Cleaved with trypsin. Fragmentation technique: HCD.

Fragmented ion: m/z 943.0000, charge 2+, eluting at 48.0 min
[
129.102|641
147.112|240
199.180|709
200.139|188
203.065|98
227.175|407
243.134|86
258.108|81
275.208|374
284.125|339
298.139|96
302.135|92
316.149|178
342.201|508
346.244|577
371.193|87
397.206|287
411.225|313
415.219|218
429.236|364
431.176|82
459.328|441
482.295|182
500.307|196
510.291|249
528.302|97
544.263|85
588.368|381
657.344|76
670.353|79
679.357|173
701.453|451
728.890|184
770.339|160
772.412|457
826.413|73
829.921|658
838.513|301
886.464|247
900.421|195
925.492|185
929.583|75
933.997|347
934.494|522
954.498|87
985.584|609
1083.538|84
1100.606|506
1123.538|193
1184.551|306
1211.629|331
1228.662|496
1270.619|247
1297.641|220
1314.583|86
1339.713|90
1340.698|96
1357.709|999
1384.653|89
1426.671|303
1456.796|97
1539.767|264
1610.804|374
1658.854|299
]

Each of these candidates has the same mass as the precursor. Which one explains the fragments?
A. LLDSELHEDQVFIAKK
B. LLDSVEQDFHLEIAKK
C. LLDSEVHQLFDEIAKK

Option B. The b and y ion matches total 16 for A, 28 for B and 20 for C.

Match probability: 90%
Fragment matches: 147.112: y1+; 275.208: y2+; 346.244: y3+; 459.328: y4+; 588.368: y5+; 701.453: y6+; 838.513: y7+; 985.584: y8+; 1100.606: y9+; 1228.662: y10+; 1357.709: y11+; 679.357: y11++; 728.890: y12++; 772.412: y13++; 1658.854: y14+; 829.921: y14++; 886.464: y15++; 227.175: b2+; 342.201: b3+; 429.236: b4+; 528.302: b5+; 657.344: b6+; 900.421: b8+; 1184.551: b10+; 1297.641: b11+; 1426.671: b12+; 1539.767: b13+; 1610.804: b14+; 129.102: y1-H2O+; 1211.629: y10-NH3+; 1339.713: y11-H2O+; 670.353: y11-H2O++; 411.225: b4-H2O+; 510.291: b5-H2O+; 199.180: a2+; 500.307: a5+; 933.997: prec-H2O++; 934.494: prec-NH3++; 200.139: internal-AK; 203.065: internal-DS; 243.134: internal-LE; 258.108: internal-EQ; 284.125: internal-DSV-H2O; 298.139: internal-LDS-H2O; 302.135: internal-DSV; 316.149: internal-LDS; 415.219: internal-LDSV; 431.176: internal-DSVE